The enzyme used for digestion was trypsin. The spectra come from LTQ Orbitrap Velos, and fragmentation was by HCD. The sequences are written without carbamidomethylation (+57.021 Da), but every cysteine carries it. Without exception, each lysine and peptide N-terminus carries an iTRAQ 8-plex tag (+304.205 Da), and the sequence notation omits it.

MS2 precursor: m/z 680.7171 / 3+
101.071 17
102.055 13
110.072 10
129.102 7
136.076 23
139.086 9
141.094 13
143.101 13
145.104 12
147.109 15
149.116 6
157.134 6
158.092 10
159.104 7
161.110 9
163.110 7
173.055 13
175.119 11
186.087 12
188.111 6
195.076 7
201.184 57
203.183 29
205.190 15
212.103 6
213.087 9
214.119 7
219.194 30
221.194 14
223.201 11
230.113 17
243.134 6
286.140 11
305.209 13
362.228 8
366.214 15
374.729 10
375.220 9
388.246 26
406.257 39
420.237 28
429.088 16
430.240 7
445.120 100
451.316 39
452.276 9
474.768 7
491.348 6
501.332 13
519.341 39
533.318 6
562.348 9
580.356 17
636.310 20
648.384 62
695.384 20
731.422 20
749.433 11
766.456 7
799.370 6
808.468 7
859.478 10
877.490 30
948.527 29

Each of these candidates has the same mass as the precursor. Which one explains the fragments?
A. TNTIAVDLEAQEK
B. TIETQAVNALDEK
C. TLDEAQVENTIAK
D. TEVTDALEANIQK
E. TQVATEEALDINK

B = TIETQAVNALDEK. Per candidate, the matched b and y ions number 3 for A, 10 for B, 3 for C, 2 for D and 2 for E.

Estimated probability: 99%
Fragment annotation: 451.316 y1 | 580.356 y2 | 695.384 y3 | 808.468 y4 | 406.257 b1 | 519.341 b2 | 648.384 b3 | 749.433 b4 | 877.490 b5 | 948.527 b6 | 562.348 y2-H2O | 501.332 b2-H2O | 731.422 b4-H2O | 859.478 b5-H2O | 491.348 a2 | 101.071 Q immonium | 102.055 E immonium | 305.209 tag ion